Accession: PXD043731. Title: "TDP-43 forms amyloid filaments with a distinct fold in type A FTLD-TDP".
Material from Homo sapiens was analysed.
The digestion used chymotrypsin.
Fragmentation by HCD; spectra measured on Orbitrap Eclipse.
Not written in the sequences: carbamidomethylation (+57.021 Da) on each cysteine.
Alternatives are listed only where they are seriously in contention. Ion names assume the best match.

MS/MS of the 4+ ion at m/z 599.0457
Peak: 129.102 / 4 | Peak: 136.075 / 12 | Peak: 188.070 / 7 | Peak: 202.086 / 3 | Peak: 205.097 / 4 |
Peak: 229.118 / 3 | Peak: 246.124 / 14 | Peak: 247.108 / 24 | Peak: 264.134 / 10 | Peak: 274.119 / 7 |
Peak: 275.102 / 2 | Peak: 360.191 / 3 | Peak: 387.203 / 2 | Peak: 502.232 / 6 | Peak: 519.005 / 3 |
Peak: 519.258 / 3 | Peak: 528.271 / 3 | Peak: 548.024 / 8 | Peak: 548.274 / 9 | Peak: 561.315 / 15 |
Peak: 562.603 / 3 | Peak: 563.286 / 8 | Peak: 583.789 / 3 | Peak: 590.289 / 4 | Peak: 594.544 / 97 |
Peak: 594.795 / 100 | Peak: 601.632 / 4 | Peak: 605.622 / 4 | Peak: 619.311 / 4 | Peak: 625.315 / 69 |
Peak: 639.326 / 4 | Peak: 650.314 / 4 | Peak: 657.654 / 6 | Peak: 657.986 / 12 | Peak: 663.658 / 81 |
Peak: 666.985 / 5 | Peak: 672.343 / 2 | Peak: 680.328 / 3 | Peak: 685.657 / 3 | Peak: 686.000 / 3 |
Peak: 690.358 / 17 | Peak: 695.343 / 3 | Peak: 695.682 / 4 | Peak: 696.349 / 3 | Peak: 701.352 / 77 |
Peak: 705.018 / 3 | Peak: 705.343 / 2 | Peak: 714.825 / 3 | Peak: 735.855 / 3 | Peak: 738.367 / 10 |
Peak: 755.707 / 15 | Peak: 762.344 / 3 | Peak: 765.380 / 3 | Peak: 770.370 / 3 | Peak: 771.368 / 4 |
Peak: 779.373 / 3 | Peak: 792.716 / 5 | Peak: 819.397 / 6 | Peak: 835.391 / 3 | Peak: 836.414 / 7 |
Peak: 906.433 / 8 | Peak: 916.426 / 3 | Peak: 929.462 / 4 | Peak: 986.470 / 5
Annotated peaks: 205.097 (y1), 561.315 (y4), 690.358 (y5), 819.397 (y6), 906.433 (y7), 738.367 (y12(2+)), 625.315 (y16(3+)), 663.658 (y17(3+)), 701.352 (y18(3+)), 755.707 (y19(3+)), 762.344 (b7), 672.343 (y5-H2O), 836.414 (y14-NH3(2+)), 986.470 (y17-NH3(2+)), 274.119 (b2-H2O), 275.102 (b2-NH3), 387.203 (b3-H2O), 502.232 (b4-H2O), 735.855 (b13-NH3(2+)), 779.373 (b14-NH3(2+)), 264.134 (a2), 594.544 (precursor-H2O(4+)), 594.795 (precursor-NH3(4+)), 229.118 (internal ID), 136.075 (imm Y)
Proposed sequence: QYIDGQGRPRTSQSEETRVW
Match confidence: 0.99
PTMs: none | Molecular formula: C101H157N33O35 | Precursor mass error: +0.7 ppm | Matched intensity: 75% | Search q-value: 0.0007 | Order taken from the database: G5-G7, P9-Q13, T17-V19